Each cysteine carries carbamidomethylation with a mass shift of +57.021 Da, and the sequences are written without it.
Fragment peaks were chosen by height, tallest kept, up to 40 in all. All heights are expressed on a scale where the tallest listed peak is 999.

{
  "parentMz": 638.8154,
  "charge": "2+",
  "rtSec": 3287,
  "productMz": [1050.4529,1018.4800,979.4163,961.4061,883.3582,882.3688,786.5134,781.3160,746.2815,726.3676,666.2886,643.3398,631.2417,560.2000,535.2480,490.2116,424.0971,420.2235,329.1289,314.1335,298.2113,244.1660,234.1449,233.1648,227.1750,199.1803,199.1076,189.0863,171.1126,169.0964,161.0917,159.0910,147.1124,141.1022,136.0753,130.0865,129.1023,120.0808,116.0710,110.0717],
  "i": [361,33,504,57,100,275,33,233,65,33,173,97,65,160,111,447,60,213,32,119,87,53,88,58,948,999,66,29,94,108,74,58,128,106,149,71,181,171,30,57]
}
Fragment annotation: 147.11 y1; 234.14 y2; 420.22 y3; 535.25 y4; 666.29 y5; 781.32 y6; 882.37 y7; 979.42 y8; 490.21 y8++; 1050.45 y9; 227.18 b2; 298.21 b3; 129.10 y1-H2O; 130.09 y1-NH3; 961.41 y8-H2O; 199.18 a2; 141.10 internal AP-CO; 169.10 internal AP; 171.11 internal PT-CO; 199.11 internal PT; 314.13 internal PTD; 560.20 internal PTDMD; 746.28 internal PTDMDW; 159.09 Imm-W
Suggested sequence: ILAPTDMDWSK (confidence 99%)
Formula: C57H89N13O18S
Precursor mass error: -0.5 ppm
Matched intensity: 84%
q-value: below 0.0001
From protein: GH14121p (Dmel\CG8043, Q9VHN4)
Protein positions: 177-187
Species: Drosophila melanogaster
Precursor neutral mass: 1275.616 Da
Order not shown by the fragments: none

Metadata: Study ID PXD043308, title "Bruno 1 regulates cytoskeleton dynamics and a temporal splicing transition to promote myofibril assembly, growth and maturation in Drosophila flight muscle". Sample origin: Drosophila melanogaster. The sample: material: flight muscle. Cleaved with trypsin. Acquired on Q Exactive HF with HCD.